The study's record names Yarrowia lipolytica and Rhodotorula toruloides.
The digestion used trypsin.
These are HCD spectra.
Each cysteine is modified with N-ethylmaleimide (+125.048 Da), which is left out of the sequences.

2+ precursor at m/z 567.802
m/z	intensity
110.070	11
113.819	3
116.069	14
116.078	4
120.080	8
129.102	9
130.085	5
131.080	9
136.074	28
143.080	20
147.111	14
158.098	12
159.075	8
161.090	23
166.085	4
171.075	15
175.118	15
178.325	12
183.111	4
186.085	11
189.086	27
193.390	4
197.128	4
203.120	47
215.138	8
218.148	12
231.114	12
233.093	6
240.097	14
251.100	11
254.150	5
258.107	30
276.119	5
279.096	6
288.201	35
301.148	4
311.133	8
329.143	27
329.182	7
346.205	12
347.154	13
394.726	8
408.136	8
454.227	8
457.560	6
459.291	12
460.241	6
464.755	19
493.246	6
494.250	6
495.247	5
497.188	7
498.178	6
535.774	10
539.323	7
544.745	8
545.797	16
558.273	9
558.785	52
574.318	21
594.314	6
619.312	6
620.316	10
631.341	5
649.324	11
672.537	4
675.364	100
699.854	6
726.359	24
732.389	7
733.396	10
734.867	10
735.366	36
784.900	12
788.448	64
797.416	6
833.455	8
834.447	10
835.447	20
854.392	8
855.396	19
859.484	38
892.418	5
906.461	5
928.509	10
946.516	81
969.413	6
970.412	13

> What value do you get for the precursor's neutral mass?
1133.589 Da, obtained as 2 × (m/z − 1.00728).

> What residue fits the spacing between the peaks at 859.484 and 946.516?
The separation is 87.032, consistent with serine (S) at residue mass 87.032.

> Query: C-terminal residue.
That is lysine (K).

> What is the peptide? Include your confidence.
STSALTDIQAK - 0.99

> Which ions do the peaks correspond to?
147.111 [y1], 218.148 [y2], 346.205 [y3], 459.291 [y4], 574.318 [y5], 675.364 [y6], 788.448 [y7], 394.726 [y7++], 859.484 [y8], 946.516 [y9], 189.086 [b2], 276.119 [b3], 347.154 [b4], 460.241 [b5], 129.102 [y1-H2O], 130.085 [y1-NH3], 329.182 [y3-NH3], 928.509 [y9-H2O], 464.755 [y9-H2O++], 171.075 [b2-H2O], 258.107 [b3-H2O], 329.143 [b4-H2O], 161.090 [a2], 131.080 [internal-SA-CO], 159.075 [internal-SA], 197.128 [internal-LT-H2O], 215.138 [internal-LT]

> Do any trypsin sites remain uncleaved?
No site was missed.

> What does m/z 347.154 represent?
m/z 347.154 is assigned as b4, that is, the first 4 residues (STSA), charge 1+.

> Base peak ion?
m/z 675.364 is due to y6, that is, the last 6 residues (TDIQAK), charge 1+.